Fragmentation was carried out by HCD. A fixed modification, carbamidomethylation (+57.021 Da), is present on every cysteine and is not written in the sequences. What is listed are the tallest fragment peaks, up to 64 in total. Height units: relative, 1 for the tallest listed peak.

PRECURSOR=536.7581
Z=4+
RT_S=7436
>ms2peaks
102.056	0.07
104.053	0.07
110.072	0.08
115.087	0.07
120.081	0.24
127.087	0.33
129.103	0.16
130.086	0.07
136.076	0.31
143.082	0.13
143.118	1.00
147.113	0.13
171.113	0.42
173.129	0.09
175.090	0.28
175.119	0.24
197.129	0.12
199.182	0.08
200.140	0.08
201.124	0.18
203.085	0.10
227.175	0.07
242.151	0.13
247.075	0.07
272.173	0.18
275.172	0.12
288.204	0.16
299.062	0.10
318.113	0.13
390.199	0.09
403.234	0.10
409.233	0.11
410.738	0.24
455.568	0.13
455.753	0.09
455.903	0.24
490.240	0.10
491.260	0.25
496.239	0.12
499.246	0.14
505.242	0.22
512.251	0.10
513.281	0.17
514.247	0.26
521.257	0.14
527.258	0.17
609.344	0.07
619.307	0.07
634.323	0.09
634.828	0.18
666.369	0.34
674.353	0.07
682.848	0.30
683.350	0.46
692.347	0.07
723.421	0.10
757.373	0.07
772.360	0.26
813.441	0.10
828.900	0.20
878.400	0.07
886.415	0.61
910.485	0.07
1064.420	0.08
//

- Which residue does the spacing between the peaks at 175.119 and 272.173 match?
  The difference is 97.054, which corresponds to proline (P), residue mass 97.053.

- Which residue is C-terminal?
  Residue: arginine (R).

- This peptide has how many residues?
  Residue count: 19.

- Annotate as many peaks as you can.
  175.12: y1 +R, 272.17: y2 +P, 409.23: y3 +H, 609.34: y5 +SI, 666.37: y6 +G, 813.44: y7 +F, 910.49: y8 +P, 455.75: y8++, 634.83: y11++ +RDS, 692.35: y12++ +D, 772.36: y13++ +C, 828.90: y14++ +L, 886.42: y15++ +D, 171.11: b2 +AV, 242.15: b3 +A, 143.12: a2, 173.13: internal SI-CO, 175.09: internal AM-CO, 201.12: internal SI, 203.09: internal AM, 247.08: internal MD, 318.11: internal AMD, 104.05: M immonium, 110.07: H immonium, 120.08: F immonium

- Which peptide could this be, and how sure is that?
  1. AVAMDLCDRDSPFGSIHPR (99%)

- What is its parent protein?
  Sialate O-acetylesterase (SIAE, Q9HAT2), residues 361 to 379.

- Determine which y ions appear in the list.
  y1, y2, y3, y5, y6, y7, y8, y11, y12, y13, y14 and y15.